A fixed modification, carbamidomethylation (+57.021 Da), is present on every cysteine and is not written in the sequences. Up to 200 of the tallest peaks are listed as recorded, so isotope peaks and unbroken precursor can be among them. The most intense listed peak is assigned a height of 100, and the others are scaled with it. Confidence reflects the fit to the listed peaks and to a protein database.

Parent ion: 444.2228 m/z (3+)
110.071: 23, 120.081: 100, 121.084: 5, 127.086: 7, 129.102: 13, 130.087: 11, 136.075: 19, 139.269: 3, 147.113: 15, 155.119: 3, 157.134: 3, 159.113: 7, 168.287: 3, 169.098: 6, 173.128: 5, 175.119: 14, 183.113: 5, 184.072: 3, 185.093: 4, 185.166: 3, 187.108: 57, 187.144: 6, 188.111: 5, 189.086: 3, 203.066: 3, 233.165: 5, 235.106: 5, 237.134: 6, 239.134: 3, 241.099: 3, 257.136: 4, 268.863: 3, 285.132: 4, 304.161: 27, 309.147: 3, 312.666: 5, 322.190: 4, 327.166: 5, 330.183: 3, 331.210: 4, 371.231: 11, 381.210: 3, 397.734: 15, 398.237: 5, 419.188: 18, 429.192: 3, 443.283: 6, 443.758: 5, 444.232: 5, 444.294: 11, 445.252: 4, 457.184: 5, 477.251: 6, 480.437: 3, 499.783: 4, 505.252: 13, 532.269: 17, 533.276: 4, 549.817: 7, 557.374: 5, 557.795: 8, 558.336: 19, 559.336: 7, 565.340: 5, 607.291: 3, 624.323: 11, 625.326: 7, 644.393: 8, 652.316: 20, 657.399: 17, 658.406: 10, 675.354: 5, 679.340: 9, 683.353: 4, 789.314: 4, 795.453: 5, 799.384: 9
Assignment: QRGYFFLDER
Confidence in the match: 0.99
Other contenders: none in contention
Mods: none; Formula: C61H87N17O17; Calculated mass: 1329.6466 Da; Error: -0.0 ppm; Intensity explained: 38%; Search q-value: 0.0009; Measured neutral mass: 1329.647 Da
Annotation: 120.081 [immonium F] | 304.161 [y_2] | 652.316 [b_5] | 136.075 [immonium Y] | 419.188 [y_3] | 532.269 [y_4] | 175.119 [y_1] | 505.252 [b_4] | 624.323 [a_5] | 799.384 [b_6] | 679.340 [y_5] | 625.326 [a_5 iso1] | 121.084 [immonium F iso1] | 533.276 [y_4 iso1]

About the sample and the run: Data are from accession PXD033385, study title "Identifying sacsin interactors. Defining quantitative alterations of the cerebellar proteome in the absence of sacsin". Species in the dataset: Homo sapiens and Mus musculus. Conditions of this sample: strain: C57BL/6; material: cerebellum; genotype: wild type; extract: whole tissue lysate (8 M urea); method: Orbitrap Exploris 480. Enzyme used for proteolysis: trypsin. Tandem mass spectra were obtained by HCD.